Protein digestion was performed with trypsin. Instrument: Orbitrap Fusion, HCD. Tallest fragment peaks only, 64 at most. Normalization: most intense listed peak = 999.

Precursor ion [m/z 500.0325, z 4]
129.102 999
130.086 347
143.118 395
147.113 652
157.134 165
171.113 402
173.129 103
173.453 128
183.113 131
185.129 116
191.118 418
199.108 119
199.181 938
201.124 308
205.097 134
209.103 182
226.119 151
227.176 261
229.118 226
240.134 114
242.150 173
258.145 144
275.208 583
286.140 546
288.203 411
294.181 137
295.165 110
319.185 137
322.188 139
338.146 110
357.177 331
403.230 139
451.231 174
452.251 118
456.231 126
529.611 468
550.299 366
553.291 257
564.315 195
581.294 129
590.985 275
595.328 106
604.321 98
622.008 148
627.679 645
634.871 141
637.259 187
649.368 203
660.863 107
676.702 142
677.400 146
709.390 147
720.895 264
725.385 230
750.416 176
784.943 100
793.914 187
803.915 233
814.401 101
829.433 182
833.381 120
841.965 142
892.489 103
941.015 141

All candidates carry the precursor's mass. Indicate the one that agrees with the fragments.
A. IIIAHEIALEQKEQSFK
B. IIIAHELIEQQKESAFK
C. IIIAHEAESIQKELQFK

The peptide is IIIAHELIEQQKESAFK (B). In terms of matched b and y ions, the counts are 12 for A, 16 for B and 11 for C.

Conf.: 0.99
Fragment ions:
129.102 y1-H2O
199.181 a2
147.113 y1
529.611 y13+++
130.086 y1-NH3
590.985 y15+++
227.176 b2
553.291 y14+++
725.385 y12++
793.914 y13++
829.433 y14++
451.231 internal-IAHE
709.390 y6
677.400 b6
322.188 internal-IAH
294.181 y2
183.113 y3++
581.294 y5
452.251 y4
338.146 internal-AHE
660.863 y11++
604.321 y10++
Likely also present: TPHGDEITVFDLR (3+, m/z 500.59): b2 199.108, y2 288.203, y3 403.230, y4 550.299, b6 637.259, y5 649.368, y6 750.416